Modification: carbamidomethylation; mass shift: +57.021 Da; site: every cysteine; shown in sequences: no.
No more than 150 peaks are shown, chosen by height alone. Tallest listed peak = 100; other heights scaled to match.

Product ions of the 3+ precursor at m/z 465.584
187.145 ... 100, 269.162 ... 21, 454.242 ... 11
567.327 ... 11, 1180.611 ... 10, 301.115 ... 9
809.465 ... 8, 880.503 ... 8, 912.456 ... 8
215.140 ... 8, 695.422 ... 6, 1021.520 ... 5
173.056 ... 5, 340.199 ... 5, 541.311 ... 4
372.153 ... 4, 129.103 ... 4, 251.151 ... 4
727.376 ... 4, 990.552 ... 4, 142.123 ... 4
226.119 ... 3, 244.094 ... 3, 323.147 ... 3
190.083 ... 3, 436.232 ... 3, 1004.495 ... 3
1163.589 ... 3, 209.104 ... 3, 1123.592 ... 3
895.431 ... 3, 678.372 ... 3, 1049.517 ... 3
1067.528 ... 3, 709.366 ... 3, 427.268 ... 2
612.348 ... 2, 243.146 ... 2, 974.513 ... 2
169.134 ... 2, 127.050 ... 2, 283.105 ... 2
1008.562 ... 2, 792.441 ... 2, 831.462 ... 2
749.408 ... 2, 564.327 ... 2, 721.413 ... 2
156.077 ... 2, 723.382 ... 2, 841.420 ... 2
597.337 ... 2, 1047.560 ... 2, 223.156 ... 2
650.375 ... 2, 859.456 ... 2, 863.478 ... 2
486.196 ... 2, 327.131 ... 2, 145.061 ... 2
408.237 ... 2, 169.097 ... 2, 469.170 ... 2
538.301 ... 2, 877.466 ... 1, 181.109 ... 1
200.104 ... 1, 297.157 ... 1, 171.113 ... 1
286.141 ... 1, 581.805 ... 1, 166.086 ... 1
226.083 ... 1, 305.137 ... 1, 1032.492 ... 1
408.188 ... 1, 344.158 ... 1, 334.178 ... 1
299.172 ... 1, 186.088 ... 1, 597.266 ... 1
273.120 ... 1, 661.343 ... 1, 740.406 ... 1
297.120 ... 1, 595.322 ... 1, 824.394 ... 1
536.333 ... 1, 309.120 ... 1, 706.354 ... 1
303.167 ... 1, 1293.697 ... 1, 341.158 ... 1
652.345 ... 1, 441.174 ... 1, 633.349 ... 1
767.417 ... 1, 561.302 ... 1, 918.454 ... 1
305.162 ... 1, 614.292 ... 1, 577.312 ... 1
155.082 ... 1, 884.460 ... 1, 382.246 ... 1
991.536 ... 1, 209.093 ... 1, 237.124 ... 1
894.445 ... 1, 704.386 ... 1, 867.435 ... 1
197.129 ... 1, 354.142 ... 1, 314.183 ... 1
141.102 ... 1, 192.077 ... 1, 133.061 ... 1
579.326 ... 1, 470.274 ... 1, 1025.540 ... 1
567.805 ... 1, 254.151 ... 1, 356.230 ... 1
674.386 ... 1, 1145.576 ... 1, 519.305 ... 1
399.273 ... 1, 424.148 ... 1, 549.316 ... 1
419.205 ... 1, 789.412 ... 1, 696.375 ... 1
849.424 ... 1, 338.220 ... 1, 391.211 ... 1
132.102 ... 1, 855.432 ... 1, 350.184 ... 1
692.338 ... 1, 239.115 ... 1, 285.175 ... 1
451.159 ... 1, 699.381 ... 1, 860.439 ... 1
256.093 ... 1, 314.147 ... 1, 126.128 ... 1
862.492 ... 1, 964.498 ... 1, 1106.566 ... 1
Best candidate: TLGDQANKINAHL [99%]
Theoretical neutral mass: 1393.7314 Da; Bonds covered: 12 of 12; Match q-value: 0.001; Observed mass: 1393.730 Da; Residues whose order the peaks leave open: none
Peak assignments: 132.102 y1, 269.162 y2, 340.199 y3, 454.242 y4, 567.327 y5, 695.422 y6, 809.465 y7, 880.503 y8, 1008.562 y9, 1123.592 y10, 1180.611 y11, 1293.697 y12, 215.140 b2, 251.151 y2-H2O, 436.232 y4-H2O, 792.441 y7-NH3, 863.478 y8-NH3, 991.536 y9-NH3, 1106.566 y10-NH3, 1163.589 y11-NH3, 581.805 y11-H2O²⁺, 197.129 b2-H2O, 254.151 b3-H2O, 187.145 a2, 145.061 internal GD-CO, 171.113 internal LG, 173.056 internal GD, 181.109 internal AH-CO, 186.088 internal AN, 200.104 internal QA, 209.104 internal AH, 243.146 internal NK, 244.094 internal DQ, 286.141 internal LGD, 299.172 internal INA, 301.115 internal GDQ, 314.147 internal QAN, 314.183 internal ANK, 323.147 internal NAH, 356.230 internal NKI, 372.153 internal GDQA, 427.268 internal ANKI, 470.274 internal NKIN

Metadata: Species sampled: Caenorhabditis elegans. Meiotic nuclei isolated from young adults; anti-HA immunoprecipitation of SYP-4::HA, SDS-PAGE, in-gel trypsin or chymotrypsin digestion; nanoLC C18 (HSS T3) coupled to Orbitrap Fusion Lumos, positive mode, data-dependent MS/MS; Mascot search with phospho (STY). Cleaved with chymotrypsin.